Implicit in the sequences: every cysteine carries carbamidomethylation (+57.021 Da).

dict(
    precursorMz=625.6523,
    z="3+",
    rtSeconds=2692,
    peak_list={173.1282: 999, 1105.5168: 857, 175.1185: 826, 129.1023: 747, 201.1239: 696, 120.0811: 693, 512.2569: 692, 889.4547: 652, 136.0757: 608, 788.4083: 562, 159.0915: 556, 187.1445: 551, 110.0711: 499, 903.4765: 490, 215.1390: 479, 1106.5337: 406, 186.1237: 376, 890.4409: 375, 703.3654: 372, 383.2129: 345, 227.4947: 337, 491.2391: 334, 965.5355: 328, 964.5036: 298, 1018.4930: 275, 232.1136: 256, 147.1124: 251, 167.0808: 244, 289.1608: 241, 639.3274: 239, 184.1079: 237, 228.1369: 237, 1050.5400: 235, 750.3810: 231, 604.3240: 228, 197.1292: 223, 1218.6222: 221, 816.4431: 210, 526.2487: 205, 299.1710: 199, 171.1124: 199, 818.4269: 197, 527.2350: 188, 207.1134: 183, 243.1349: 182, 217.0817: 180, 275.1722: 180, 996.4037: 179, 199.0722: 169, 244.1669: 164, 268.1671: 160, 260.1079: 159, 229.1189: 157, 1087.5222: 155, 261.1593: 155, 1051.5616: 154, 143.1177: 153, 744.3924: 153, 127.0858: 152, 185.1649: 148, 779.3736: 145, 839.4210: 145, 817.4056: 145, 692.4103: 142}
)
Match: QMVQGLLSETYLEAHR
Probability: 0.99
Other contenders: none
PTMs: none | Formula: C81H131N23O26S | Calculated mass: 1873.9356 Da | Precursor mass error: -0.3 ppm | Share of listed intensity explained: 35% | Protein: DNA replication licensing factor MCM7 (MCM7, Q3ZBH9) | Neutral mass: 1873.935 Da | Stretches of unproven order: Q1-M2, V3-L6, Y11-L12, A14-H15
Peaks accounted for:
| m/z | ion |
|---|---|
| 175.1185 | y1 |
| 383.2129 | y3 |
| 512.2569 | y4 |
| 788.4083 | y6 |
| 889.4547 | y7 |
| 1018.4930 | y8 |
| 1105.5168 | y9 |
| 1218.6222 | y10 |
| 260.1079 | b2 |
| 1087.5222 | y9-H2O |
| 750.3810 | y13-NH3++ |
| 526.2487 | b5-H2O |
| 527.2350 | b5-NH3 |
| 639.3274 | b6-H2O |
| 232.1136 | a2 |
| 299.1710 | internal QGL |
| 110.0711 | immonium H |
| 136.0757 | immonium Y |

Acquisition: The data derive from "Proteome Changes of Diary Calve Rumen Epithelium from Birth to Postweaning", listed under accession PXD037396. Species of origin: Bos taurus. Conditions of this sample: strain: Holstein; material: rumen epithelium. Cleavage enzyme: trypsin. Tandem mass spectra were obtained on Q Exactive HF by means of HCD fragmentation.